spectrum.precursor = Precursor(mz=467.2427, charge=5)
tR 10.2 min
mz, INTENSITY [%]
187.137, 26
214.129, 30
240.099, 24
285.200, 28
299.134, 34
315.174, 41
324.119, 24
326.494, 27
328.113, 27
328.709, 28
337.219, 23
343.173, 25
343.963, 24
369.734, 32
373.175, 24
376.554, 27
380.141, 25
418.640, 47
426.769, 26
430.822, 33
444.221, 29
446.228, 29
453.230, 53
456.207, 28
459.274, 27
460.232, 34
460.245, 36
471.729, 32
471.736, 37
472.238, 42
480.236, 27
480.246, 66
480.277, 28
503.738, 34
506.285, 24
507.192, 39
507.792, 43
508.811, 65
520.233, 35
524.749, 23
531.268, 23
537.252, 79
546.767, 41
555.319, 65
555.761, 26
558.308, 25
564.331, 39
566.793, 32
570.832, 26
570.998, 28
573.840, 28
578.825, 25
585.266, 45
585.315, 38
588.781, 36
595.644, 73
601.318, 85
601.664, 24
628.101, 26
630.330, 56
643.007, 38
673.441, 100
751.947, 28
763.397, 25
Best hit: RGETSGRVDDNEETIKKRLE - 90%
Molecular formula: C94H162N32O37
Monoisotopic mass: 2331.1779 Da
Intensity explained: 28%
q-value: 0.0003
Protein match: Adenylate kinase isoenzyme 1 (Ak1, Q9R0Y5)
Protein's organism: Mus musculus
Stretches of unproven order: R1-G2, G6-D10, N11-E12, E13-I15, K16-E20
Fragment ions: b_2 = 214.129; a_3 = 315.174; y_5-NH3²⁺ = 328.709; y_5²⁺ = 337.219; b_3 = 343.173; b_4 = 444.221; y_8²⁺ = 508.811; b_10²⁺ = 537.252; y_9-H2O²⁺ = 564.331; b_11-H2O²⁺ = 585.266; y_15³⁺ = 601.318; y_16³⁺ = 630.330; y_5 = 673.441

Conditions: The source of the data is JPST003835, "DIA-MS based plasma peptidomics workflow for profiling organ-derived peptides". Sample from Mus musculus. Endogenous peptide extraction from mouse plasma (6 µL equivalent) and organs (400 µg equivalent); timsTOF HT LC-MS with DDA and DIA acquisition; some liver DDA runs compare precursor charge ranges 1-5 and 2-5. Sample conditions: material: muscle; extract: endogenous peptide extract. Peptides analyzed as is, no protease digest. Mass spectrometer used: timsTOF HT.